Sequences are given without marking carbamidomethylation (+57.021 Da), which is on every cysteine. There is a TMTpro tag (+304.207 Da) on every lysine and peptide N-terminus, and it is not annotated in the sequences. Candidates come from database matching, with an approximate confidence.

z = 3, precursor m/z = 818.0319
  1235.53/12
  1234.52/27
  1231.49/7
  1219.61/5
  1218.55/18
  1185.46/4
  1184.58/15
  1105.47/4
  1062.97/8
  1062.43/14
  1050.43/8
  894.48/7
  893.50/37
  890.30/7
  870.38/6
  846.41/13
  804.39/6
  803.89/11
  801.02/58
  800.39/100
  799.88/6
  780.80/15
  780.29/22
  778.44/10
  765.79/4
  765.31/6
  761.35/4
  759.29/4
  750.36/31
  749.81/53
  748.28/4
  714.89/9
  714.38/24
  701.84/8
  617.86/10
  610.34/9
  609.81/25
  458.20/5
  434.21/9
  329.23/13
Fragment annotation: b8 at 893.50 | b11 at 1234.52 | y12^2 at 609.81 | y15^2 at 780.29 | y12 at 1218.55 | b20^2 at 1062.43 | y8 at 846.41 | y3 at 329.23 | b11 13C at 1235.53 | b15^2 at 803.89 | b11^2 at 617.86 | b7 at 778.44 | b13^2 at 701.84 | y10 at 1050.43 | b8 13C at 894.48 | y4 at 458.20 | y12 13C at 1219.61 | y7 at 759.29 | b10 at 1105.47
Best candidate: GSGGGSADPDEPAGFSDADEPGR (90%)
Modifications: only the fixed ones
Formula: C94[13C]7H151N27[15N]2O42
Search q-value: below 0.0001
Protein: Uncharacterized protein (KY5_4113, A0A291QBP7)
Residues: 7-29
Stretches of unproven order: G1-A7, P9-D10, P12-A13, G14-F15, D17-D19, P21-R23

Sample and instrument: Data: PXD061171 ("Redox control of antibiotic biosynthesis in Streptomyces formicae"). This one is from Streptomyces formicae. Experimental condition: material: whole-cell biomass; medium: SFM agar; time: 5 days growth. The protein sample was treated with trypsin for digestion. For these measurements the instrument was Orbitrap Eclipse and fragmentation was done by CID. Fragment tolerance: 0.5 m/z.